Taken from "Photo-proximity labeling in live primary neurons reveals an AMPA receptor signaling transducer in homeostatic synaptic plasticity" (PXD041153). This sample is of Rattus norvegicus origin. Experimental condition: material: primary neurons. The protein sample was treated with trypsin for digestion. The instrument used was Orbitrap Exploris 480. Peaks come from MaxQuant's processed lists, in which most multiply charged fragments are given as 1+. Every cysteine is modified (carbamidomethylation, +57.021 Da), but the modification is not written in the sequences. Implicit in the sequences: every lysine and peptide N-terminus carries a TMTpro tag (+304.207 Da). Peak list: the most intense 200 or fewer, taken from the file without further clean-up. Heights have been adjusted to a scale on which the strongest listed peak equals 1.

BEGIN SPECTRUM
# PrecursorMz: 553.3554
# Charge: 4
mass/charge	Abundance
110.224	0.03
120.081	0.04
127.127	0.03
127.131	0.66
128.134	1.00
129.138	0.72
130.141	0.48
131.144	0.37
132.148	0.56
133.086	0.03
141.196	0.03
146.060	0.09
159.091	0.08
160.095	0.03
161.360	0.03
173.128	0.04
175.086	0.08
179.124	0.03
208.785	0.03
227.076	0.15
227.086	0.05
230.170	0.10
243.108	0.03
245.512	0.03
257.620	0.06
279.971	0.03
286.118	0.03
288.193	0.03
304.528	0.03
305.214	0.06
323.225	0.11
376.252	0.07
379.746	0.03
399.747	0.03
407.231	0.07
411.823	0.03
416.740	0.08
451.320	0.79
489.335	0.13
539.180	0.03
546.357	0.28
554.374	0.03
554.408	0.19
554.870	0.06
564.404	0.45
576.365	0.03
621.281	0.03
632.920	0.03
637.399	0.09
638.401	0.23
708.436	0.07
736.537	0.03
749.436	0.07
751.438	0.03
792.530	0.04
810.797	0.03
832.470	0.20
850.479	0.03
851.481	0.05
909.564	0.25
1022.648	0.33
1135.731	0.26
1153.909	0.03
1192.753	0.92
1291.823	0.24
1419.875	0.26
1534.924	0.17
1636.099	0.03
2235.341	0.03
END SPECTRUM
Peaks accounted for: 451.320 (y1), 564.404 (y2), 909.564 (b3), 1022.648 (b4), 1135.731 (b5), 1192.753 (b6), 1291.823 (b7), 1419.875 (b8), 243.108 (int. QN), 305.214 (tag ion), 127.127 (tag reporter), 127.131 (tag reporter), 128.134 (tag reporter), 129.138 (tag reporter), 130.141 (tag reporter), 131.144 (tag reporter), 132.148 (tag reporter)
Candidates:
#1 GKDLIGVQNLLK | near certain
Mods: only the fixed ones | Formula: C82[13C]21H179N19[15N]6O26 | Error: -2.5 ppm | Intensity explained: 68% | Backbone bonds with an ion: 8 of 11 | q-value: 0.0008 | Stretches of unproven order: G1-D3, N9-L10